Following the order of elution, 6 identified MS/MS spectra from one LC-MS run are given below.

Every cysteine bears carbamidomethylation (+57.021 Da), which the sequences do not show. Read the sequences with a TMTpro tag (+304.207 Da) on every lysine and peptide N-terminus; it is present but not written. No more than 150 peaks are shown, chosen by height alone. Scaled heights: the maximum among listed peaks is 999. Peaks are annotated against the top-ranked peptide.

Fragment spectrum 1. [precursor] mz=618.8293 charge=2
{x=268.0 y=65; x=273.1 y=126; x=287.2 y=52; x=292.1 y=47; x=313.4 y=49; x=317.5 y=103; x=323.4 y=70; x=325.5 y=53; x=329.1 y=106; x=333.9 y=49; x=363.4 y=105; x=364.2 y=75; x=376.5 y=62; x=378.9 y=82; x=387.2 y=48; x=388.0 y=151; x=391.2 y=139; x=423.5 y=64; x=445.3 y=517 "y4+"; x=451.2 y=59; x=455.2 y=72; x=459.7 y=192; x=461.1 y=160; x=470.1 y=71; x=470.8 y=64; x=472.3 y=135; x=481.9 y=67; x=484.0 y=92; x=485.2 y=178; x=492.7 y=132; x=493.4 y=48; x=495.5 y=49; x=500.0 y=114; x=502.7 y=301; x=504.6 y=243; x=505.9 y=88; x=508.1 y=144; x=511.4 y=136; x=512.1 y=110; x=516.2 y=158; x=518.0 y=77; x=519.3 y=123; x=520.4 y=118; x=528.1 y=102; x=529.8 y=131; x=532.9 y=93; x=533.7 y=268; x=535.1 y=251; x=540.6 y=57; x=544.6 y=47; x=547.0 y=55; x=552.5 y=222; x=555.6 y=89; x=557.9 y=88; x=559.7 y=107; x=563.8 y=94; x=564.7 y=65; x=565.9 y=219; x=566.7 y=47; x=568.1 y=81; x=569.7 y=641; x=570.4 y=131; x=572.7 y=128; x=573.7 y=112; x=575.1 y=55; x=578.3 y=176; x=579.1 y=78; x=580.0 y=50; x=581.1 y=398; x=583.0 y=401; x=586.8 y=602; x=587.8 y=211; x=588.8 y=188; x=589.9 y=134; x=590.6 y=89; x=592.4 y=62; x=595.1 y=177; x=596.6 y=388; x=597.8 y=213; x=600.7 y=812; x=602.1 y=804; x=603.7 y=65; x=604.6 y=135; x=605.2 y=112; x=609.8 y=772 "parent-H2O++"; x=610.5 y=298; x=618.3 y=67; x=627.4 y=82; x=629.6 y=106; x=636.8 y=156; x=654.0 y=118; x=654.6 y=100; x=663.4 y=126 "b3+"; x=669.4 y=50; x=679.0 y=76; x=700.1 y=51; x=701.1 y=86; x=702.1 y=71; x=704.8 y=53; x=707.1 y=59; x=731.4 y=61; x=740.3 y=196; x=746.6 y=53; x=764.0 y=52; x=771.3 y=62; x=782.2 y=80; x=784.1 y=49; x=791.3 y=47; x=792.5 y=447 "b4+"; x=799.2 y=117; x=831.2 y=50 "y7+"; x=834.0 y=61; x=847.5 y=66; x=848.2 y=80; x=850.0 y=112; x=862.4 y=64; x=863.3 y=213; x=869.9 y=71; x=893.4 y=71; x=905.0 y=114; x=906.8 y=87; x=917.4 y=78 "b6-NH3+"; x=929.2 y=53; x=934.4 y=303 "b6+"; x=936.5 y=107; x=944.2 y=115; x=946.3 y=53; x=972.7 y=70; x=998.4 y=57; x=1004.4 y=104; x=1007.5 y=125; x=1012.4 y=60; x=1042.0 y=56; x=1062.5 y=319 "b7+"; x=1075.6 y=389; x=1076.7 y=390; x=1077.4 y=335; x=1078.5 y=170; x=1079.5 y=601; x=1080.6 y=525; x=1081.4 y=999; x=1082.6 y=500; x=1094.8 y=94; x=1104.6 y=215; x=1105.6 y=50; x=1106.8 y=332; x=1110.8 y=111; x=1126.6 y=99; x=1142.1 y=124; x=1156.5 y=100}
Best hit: TEQEAAQR, 90%
Mods: only the fixed ones; Protein's organism: Mus musculus; Neutral mass: 1235.644 Da

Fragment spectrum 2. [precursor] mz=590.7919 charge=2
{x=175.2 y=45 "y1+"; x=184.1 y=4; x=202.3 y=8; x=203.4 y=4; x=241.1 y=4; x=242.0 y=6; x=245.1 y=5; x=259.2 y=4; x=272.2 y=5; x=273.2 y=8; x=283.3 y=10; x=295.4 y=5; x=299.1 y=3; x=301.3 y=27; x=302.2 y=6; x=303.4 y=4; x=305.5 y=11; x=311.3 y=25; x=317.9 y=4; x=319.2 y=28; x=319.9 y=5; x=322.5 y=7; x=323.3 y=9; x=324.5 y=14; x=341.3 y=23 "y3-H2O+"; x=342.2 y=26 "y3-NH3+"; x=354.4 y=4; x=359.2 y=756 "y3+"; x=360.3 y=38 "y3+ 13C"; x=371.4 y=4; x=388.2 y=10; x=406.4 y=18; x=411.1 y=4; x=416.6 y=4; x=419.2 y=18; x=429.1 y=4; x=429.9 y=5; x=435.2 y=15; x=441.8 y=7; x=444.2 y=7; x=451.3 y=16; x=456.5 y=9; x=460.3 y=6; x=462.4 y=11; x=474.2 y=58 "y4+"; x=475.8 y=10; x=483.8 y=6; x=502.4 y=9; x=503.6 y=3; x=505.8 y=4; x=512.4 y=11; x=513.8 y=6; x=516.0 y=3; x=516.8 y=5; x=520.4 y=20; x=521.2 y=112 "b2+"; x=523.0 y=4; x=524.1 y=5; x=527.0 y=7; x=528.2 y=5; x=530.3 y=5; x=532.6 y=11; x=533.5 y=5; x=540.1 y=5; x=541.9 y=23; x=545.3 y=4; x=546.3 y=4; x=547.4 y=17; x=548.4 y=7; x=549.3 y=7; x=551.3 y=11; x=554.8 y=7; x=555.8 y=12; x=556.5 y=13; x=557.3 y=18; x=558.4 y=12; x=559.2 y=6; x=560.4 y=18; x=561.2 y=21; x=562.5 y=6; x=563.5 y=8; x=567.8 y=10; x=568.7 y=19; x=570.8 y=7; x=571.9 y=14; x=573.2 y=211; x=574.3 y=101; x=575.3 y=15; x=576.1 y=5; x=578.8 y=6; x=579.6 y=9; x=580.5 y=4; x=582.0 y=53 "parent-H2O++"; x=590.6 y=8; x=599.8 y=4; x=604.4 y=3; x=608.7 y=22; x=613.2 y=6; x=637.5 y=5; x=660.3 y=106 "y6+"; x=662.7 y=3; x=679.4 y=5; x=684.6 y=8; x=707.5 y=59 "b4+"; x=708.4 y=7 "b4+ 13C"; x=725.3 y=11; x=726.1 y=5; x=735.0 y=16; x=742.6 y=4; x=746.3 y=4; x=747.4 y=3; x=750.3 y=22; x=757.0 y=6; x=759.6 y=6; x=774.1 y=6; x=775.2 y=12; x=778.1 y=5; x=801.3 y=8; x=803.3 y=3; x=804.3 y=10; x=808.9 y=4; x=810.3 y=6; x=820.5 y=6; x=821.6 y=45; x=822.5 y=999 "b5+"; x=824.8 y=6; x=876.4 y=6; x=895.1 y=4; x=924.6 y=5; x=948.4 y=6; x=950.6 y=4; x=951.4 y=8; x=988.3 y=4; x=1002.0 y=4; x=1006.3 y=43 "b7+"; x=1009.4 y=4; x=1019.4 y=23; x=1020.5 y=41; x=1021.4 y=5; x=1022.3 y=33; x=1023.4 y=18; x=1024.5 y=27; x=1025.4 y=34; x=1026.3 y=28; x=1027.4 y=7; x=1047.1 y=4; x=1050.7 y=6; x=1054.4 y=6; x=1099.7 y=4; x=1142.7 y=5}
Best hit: TDGEDPSR, 98%
Mods: only the fixed ones; Protein's organism: Mus musculus; Neutral mass: 1179.569 Da

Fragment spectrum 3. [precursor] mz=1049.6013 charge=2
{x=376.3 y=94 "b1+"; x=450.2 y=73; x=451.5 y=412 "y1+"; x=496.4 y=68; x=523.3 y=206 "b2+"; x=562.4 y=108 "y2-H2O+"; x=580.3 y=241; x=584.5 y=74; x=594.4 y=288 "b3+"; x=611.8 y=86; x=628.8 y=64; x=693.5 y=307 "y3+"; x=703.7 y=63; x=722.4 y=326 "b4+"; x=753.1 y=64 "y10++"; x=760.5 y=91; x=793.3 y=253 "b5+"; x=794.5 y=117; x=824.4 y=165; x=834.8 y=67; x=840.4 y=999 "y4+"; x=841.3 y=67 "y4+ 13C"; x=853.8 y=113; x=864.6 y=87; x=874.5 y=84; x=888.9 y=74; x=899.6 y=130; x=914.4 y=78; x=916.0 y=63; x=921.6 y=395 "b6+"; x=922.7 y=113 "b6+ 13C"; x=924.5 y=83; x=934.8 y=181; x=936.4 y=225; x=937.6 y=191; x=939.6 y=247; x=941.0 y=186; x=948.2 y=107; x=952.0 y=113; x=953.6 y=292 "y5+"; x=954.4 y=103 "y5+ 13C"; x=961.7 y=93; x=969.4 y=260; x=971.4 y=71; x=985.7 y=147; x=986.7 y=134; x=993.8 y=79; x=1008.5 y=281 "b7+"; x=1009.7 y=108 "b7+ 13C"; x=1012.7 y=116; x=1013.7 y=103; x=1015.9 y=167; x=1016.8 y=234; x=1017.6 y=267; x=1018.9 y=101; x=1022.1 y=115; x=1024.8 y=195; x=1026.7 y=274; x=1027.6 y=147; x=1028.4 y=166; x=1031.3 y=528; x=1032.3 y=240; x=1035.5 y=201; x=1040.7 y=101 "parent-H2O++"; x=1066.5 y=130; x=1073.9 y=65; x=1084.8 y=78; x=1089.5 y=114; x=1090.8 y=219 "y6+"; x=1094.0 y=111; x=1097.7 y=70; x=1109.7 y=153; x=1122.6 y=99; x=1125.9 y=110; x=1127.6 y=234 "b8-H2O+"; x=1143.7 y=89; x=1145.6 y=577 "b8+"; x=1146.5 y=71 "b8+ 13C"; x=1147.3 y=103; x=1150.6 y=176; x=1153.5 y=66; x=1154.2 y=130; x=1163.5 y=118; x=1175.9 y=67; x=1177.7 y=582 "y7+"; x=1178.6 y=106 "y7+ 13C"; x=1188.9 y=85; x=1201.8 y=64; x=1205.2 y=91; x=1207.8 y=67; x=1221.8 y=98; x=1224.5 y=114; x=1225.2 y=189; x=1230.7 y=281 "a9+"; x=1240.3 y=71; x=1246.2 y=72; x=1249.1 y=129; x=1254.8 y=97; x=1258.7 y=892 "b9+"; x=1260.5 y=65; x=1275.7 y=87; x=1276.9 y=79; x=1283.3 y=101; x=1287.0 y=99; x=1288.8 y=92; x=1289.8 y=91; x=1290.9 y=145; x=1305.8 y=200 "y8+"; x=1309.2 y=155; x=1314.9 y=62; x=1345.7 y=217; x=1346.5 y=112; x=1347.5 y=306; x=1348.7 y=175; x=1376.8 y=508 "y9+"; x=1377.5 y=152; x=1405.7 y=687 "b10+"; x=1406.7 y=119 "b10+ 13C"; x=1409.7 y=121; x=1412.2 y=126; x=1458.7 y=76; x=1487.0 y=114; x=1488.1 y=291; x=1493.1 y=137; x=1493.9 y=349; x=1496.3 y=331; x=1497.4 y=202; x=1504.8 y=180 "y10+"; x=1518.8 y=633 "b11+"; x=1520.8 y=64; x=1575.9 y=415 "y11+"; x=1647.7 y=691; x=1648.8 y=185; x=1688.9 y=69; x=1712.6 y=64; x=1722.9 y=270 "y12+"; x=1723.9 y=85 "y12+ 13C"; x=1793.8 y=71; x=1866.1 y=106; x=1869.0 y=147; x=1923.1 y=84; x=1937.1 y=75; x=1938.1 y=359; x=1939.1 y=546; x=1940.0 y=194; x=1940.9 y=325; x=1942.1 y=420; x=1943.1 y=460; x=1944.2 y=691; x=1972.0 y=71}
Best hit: AFAQAQSHIFIEK, 99%
Mods: only the fixed ones; Protein's organism: Mus musculus; Neutral mass: 2097.188 Da

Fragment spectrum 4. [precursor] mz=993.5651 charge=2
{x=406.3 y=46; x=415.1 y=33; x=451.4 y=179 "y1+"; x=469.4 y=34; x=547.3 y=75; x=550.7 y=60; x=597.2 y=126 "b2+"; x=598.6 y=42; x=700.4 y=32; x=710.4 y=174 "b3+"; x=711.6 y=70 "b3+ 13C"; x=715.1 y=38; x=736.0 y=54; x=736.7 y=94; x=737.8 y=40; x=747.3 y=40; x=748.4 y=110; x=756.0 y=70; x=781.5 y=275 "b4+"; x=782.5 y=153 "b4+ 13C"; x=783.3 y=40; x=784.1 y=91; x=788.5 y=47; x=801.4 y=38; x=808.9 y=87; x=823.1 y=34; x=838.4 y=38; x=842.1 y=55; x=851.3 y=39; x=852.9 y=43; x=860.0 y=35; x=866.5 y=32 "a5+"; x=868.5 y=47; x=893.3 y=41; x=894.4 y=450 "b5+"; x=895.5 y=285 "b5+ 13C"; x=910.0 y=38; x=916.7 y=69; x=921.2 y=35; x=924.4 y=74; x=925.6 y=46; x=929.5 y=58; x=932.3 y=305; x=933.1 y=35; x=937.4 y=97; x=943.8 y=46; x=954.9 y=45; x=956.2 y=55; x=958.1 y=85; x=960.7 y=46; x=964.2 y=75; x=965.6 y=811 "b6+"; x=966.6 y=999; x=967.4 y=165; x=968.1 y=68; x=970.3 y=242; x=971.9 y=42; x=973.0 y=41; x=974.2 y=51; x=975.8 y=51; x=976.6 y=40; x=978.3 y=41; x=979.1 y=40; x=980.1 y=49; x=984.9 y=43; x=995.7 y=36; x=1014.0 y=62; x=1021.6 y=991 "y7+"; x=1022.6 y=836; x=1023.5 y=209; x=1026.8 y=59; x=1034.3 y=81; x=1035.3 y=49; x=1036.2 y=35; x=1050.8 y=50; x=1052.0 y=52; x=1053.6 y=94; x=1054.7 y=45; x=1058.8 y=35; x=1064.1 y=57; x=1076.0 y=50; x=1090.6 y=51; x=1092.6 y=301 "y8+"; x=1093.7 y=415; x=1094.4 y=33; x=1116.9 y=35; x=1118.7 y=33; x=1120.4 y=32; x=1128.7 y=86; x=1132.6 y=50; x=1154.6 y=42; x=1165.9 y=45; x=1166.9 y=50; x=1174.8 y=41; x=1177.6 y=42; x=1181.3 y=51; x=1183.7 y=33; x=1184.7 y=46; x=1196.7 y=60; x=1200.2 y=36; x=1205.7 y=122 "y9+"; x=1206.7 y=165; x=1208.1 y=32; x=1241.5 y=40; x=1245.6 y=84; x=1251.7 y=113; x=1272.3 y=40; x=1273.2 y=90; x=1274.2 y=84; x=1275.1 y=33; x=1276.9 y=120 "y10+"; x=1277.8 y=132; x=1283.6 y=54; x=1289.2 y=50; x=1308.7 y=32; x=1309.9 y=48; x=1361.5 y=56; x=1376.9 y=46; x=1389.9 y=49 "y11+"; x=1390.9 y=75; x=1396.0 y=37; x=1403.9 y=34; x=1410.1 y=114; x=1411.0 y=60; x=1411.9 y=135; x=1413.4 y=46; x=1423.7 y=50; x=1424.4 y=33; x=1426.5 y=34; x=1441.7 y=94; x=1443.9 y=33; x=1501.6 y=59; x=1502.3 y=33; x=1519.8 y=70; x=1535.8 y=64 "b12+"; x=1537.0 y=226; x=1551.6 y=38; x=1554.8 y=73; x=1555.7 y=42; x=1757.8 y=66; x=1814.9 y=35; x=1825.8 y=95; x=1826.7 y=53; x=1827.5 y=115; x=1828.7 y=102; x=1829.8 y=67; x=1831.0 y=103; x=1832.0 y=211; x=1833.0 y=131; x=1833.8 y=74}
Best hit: YEIALAPGMGEVK, 99%
Mods: only the fixed ones; Protein's organism: Mus musculus; Neutral mass: 1985.116 Da

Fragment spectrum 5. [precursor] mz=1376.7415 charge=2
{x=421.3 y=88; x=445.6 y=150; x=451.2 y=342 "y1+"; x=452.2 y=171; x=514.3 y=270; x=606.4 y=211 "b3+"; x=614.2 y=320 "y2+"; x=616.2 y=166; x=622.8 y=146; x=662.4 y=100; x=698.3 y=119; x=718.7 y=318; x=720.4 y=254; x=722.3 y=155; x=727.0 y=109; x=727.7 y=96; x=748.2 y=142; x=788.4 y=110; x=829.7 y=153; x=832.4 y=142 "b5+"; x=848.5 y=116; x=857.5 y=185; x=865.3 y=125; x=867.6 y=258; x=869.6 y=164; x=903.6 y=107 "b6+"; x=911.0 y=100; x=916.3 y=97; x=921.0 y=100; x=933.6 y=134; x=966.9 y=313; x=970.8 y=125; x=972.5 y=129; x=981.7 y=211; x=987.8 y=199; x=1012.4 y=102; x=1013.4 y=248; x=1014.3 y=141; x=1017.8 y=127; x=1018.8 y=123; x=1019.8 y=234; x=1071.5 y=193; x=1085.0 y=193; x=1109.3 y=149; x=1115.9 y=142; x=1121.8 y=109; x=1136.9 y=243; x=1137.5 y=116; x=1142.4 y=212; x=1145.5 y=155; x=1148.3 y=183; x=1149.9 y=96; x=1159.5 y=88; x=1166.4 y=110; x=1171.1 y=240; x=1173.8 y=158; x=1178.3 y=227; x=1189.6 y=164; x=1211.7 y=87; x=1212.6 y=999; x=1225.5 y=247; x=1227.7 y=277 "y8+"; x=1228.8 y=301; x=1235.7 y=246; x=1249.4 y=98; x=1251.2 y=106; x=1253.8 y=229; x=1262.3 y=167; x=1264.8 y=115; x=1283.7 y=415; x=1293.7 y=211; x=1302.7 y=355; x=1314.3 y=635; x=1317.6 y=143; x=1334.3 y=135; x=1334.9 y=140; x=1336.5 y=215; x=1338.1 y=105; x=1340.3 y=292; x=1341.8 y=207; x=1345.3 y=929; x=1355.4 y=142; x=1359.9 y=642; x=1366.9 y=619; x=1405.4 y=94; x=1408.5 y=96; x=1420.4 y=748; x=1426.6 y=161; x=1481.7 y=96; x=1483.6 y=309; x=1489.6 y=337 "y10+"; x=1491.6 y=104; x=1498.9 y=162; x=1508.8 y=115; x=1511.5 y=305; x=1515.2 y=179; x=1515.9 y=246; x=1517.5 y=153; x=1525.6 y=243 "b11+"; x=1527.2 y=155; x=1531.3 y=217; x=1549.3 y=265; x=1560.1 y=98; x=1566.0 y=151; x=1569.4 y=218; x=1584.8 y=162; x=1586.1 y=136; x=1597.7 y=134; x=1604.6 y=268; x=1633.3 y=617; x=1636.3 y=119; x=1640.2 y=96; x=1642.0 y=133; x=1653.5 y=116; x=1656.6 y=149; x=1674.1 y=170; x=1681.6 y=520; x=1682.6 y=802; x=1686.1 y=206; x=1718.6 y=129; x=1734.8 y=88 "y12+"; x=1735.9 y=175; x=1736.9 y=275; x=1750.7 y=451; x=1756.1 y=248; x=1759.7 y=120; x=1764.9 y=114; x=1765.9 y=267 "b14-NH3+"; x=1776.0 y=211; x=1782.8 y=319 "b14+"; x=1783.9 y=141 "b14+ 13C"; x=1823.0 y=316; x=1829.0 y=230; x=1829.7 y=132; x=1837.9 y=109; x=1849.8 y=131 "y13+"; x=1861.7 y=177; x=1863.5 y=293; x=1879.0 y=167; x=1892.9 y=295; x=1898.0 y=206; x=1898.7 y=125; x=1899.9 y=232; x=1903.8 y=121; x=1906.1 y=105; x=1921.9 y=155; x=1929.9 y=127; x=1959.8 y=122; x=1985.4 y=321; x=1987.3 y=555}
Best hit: TTVLLADMNDFGTVNEIYK, 90%
Mods: only the fixed ones; Protein's organism: Mus musculus; Neutral mass: 2751.468 Da

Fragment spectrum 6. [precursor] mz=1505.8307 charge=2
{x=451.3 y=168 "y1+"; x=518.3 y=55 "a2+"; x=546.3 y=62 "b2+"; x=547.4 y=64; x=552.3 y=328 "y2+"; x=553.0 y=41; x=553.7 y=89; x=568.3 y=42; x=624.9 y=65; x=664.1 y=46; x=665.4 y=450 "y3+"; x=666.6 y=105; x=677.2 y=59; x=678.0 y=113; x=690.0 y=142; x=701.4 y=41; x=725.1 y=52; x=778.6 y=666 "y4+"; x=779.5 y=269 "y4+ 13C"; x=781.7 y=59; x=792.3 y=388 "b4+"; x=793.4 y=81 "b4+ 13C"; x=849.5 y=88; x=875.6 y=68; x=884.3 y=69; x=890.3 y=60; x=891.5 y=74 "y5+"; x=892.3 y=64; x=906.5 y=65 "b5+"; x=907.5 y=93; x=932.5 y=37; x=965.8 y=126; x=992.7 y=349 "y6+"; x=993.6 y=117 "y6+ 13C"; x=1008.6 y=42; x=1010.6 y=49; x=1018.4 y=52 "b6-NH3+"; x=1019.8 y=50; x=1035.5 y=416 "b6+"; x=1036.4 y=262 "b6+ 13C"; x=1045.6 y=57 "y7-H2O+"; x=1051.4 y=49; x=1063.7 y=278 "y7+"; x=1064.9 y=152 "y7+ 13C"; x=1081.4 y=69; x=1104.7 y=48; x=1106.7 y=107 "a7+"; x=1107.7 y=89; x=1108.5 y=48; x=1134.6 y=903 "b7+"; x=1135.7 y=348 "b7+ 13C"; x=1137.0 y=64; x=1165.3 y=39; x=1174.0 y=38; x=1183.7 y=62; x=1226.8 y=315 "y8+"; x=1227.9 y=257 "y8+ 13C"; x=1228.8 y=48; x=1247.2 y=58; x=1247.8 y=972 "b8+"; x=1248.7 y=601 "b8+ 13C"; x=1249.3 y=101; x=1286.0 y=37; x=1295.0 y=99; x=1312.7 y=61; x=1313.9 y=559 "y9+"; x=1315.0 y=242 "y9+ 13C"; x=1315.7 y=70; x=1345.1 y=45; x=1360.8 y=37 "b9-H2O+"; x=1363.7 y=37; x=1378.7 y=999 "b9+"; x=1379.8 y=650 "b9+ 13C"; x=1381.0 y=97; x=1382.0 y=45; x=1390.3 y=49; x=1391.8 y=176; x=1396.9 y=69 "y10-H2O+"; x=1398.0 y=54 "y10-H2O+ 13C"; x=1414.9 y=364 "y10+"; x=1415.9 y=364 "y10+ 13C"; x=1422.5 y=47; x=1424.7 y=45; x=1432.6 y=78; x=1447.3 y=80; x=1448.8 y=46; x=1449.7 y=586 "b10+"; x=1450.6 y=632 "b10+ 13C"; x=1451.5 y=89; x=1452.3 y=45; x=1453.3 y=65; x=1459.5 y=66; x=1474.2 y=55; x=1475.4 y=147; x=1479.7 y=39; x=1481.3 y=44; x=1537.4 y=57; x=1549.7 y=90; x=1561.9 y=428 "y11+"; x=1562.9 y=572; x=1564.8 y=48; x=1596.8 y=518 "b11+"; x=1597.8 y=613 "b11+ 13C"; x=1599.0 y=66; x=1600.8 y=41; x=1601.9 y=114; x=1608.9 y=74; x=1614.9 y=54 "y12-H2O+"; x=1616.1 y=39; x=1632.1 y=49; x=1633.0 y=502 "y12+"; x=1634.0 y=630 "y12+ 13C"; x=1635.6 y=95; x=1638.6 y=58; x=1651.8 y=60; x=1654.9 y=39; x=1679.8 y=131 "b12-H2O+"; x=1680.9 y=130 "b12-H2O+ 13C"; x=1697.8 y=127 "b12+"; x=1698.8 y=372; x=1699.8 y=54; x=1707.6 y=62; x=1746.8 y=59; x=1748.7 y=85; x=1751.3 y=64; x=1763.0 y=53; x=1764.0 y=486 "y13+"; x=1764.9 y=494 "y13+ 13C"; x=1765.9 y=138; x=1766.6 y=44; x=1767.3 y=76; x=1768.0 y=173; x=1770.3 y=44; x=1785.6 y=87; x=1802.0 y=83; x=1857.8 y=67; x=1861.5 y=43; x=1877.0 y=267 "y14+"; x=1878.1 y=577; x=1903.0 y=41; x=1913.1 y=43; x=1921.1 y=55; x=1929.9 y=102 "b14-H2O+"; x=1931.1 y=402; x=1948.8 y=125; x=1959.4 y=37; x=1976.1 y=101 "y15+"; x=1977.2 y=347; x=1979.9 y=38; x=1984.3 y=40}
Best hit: QLMDNEVLMAFTSYATIILTK, 99%
Mods: only the fixed ones; Protein's organism: Mus musculus; Neutral mass: 3009.647 Da

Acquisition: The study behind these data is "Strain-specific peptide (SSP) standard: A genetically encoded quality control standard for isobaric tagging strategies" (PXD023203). The biological material was derived from Mus musculus. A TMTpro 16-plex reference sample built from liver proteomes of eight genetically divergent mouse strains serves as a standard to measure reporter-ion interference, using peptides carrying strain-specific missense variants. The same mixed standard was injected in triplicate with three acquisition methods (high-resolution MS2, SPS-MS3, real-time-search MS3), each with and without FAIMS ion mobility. Conditions of this sample: material: liver; mixed channels: liver from 8 mouse strains (129S1/SvImJ, A/J, C57BL/6J, CAST/EiJ, NOD/ShiLtJ, NZO/HlLtJ, PWK/PhJ, WSB/EiJ). Enzyme: trypsin. Spectra were recorded on Orbitrap Eclipse using CID fragmentation. Fragment tolerance: 0.5 m/z.